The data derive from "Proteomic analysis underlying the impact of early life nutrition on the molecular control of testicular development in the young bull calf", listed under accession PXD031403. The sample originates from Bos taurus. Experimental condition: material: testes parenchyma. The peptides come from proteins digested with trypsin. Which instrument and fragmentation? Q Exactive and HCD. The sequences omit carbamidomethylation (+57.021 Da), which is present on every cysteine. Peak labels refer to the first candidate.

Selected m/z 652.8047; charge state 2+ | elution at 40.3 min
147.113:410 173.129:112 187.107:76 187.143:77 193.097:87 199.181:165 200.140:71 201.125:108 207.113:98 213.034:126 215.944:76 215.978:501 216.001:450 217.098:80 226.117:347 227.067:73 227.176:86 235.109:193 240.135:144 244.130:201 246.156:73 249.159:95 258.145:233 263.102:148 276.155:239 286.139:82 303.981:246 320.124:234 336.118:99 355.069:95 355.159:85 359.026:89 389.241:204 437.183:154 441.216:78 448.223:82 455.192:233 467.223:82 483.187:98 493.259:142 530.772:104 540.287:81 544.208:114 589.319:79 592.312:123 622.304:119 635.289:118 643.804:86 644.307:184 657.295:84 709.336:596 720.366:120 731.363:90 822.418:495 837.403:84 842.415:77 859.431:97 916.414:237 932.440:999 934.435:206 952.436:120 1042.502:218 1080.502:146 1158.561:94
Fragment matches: y1 = 147.113 | a2 = 235.109 | b2 = 263.102 | b3 = 320.124 | int(DGY) = 336.118 | a4 = 455.192 | b4 = 483.187 | y5 = 493.259 | y6 = 622.304 | prec-H2O 2+ = 643.804 | y7 = 709.336 | y8 = 822.418 | y10 = 1042.502
Leading candidate: FDGYISESATSK - 99%
Modified residues: none; Elemental formula: C57H85N13O22; Monoisotopic mass: 1303.5932 Da; Matched intensity: 28%; Bond coverage: 7 of 11; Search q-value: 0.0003; Protein match: Long-chain fatty acid transport protein 1 (SLC27A1, Q3ZKN0); Protein positions: 463-474; Species: Bos taurus